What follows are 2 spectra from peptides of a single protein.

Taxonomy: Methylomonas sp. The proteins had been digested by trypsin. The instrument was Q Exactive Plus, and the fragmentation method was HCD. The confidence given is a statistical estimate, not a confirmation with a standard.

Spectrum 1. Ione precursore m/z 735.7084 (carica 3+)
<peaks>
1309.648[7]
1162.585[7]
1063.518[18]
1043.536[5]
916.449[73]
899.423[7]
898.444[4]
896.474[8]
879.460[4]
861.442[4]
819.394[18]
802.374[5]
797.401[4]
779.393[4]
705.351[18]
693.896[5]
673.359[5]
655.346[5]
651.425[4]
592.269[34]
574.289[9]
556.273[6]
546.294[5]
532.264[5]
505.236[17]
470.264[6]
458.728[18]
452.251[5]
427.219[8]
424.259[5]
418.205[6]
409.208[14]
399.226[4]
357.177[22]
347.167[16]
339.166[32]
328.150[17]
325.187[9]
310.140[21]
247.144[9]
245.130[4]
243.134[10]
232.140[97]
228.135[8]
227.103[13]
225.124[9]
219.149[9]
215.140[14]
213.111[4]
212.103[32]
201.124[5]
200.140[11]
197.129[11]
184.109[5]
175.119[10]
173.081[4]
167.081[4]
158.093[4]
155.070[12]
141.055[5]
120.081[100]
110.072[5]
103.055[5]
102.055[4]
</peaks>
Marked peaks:
102.06: a1
120.08: imm F
158.09: y1-NH3
175.12: y1
184.11: int. PN-CO
200.14: int. LN-CO
201.12: int. TV
212.10: int. PN
215.14: a2
219.15: int. VF-CO
225.12: b2-H2O
227.10: int. PE
228.14: int. LN
232.14: y2
243.13: b2
245.13: int. FP
247.14: int. VF
310.14: int. PET-H2O
325.19: int. NLP
328.15: int. PET
339.17: b3-H2O
347.17: y3
357.18: b3
418.21: y4
427.22: int. PETV
452.25: b4-H2O
458.73: y9²⁺
470.26: b4
505.24: y5
532.26: y10²⁺
574.29: int. PETVF
592.27: y6
673.36: int. PETVFV
705.35: y7
779.39: b7-H2O
797.40: b7
802.37: y8-NH3
819.39: y8
896.47: b8
898.44: y9-H2O
899.42: y9-NH3
916.45: y9
1043.54: b9
1063.52: y10
1162.59: y11
1309.65: y12
Best hit: ELNLPETVFVFPNLSSAN[Deamidated]GR
Certainty: 0.99

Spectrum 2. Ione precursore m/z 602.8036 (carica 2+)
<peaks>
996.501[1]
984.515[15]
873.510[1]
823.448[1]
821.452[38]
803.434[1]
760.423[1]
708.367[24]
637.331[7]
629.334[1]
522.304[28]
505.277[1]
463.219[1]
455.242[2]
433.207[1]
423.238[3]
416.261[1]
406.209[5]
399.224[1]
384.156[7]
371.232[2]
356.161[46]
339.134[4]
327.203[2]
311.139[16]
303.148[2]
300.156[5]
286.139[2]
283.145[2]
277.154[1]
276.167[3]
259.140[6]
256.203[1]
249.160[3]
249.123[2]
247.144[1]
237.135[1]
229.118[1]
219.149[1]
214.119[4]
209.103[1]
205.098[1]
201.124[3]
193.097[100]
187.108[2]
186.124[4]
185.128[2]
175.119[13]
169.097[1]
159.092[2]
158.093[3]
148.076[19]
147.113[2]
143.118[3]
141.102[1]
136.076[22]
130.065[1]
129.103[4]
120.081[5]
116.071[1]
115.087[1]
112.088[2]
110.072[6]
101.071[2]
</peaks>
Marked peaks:
112.09: imm R-NH3
120.08: imm F
136.08: imm Y
158.09: y1-NH3
175.12: y1
185.13: int. IA
193.10: a1
219.15: int. VF-CO
247.14: int. VF
249.12: int. FT
249.16: int. YI-CO
259.14: y2-NH3
276.17: y2
277.15: int. YI
286.14: int. ADV
300.16: int. IAD
356.16: a2
384.16: b2
399.22: int. IADV
406.21: y3-NH3
423.24: y3
433.21: int. ADVF
463.22: int. YIAD
505.28: y4-NH3
522.30: y4
637.33: y5
708.37: y6
821.45: y7
984.52: y8
Best hit: [Carbamidomethyl]-YYIADVFTR
Certainty: 0.85
Runners-up: something unlisted (confidence 0.15)

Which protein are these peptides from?
Phenazine biosynthesis protein PhzF (A1356_00395, A0A177P8X2, Methylomonas koyamae).

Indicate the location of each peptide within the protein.
YYIADVFTR (5-13), ELNLPETVFVFPNLSSANGR (41-60).

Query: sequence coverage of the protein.
10%, that is 29 of 305 residues.